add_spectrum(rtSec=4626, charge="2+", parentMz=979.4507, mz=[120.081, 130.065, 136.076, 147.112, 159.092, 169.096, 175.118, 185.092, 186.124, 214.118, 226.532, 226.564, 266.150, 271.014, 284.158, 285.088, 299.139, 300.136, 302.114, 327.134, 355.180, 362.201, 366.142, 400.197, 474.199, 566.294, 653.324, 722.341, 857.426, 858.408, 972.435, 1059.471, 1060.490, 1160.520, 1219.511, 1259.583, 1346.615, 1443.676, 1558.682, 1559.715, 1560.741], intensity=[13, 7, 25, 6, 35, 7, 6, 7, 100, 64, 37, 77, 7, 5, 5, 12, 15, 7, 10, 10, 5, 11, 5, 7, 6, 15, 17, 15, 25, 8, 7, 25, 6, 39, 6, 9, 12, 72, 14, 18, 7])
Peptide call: NVWDPSVTSDGFSGFSQK
ID confidence: 0.99
Elemental formula: C87H124N22O30
Intensity explained: 66%
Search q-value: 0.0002
Stretches of unproven order: N1-V2, G11-F12, G14-F15, S16-Q17
Ion assignments: Imm-F 120.081, y1 147.112, Imm-W 159.092, int. PS 185.092, a2 186.124, b2 214.118, int. PSV-18 266.150, int. PSV 284.158, int. WD 302.114, y3 362.201, b3 400.197, y5 566.294, y6 653.324, y14^2 722.341, y8 857.426, y9 972.435, y10 1059.471, y11 1160.520, y12 1259.583, y13 1346.615, y14 1443.676, y15 1558.682

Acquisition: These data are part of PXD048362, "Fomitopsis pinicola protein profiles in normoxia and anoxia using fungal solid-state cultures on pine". Organism: Fomitopsis pinicola. Digestion was done with trypsin. Acquisition instrument: Orbitrap Exploris 480.